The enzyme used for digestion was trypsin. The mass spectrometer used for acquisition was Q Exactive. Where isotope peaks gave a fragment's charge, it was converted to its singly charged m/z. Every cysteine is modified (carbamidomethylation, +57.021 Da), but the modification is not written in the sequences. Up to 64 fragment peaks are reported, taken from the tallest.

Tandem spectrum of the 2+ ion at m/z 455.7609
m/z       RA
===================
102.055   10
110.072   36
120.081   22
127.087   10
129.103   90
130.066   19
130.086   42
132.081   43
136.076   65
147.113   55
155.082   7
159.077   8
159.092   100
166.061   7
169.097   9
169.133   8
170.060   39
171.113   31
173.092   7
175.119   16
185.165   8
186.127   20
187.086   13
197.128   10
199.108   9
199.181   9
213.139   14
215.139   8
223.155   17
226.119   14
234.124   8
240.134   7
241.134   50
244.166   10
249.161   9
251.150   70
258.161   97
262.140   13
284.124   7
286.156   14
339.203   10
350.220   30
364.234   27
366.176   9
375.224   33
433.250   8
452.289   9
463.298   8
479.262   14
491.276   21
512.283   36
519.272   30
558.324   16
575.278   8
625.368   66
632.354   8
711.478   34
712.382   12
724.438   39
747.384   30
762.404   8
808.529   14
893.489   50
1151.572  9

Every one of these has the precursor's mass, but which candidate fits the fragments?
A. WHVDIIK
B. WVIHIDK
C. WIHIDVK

WVIHIDK (B). b and y ions that find a matching peak: 2 for A, 7 for B and 2 for C.

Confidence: 99%
Fragment ions:
* 159.09 = immonium W
* 258.16 = a2
* 129.10 = y1-H2O
* 625.37 = y5
* 147.11 = y1
* 130.09 = y1-NH3
* 724.44 = y6
* 512.28 = y4
* 110.07 = immonium H
* 375.22 = y3
* 350.22 = internal VIH
* 364.23 = internal IHI
* 286.16 = b2
* 479.26 = internal IHID
* 262.14 = y2
* 366.18 = internal HID